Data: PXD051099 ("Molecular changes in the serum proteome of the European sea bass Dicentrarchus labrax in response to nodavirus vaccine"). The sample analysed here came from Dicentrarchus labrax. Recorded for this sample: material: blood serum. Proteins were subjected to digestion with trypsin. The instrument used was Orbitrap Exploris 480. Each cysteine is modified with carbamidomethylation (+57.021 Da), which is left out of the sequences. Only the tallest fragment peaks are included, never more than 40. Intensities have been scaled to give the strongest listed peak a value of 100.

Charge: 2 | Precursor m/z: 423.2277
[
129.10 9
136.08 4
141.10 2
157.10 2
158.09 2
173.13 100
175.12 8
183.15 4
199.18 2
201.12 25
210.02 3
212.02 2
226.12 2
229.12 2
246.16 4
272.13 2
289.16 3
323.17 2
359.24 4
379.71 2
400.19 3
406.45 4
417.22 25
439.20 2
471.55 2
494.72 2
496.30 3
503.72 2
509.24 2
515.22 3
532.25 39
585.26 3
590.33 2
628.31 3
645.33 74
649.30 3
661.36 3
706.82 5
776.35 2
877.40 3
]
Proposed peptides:
1. SLLDQNR, probability 0.99
Elemental formula: C34H60N12O13
Precursor error: +0.7 ppm
Explained intensity: 80%
Cleavages seen: 6 of 6
From protein: Fibrinogen C-terminal domain-containing protein (fga, A0A8C4DM08)
Species: Dicentrarchus labrax
Observed mass: 844.441 Da
What each peak is:
158.09: y1-NH3
173.13: a2
175.12: y1
201.12: b2
229.12: int LD
272.13: y2-NH3
289.16: y2
323.17: y5++
379.71: y6++
400.19: y3-NH3
417.22: y3
515.22: y4-NH3
532.25: y4
628.31: y5-NH3
645.33: y5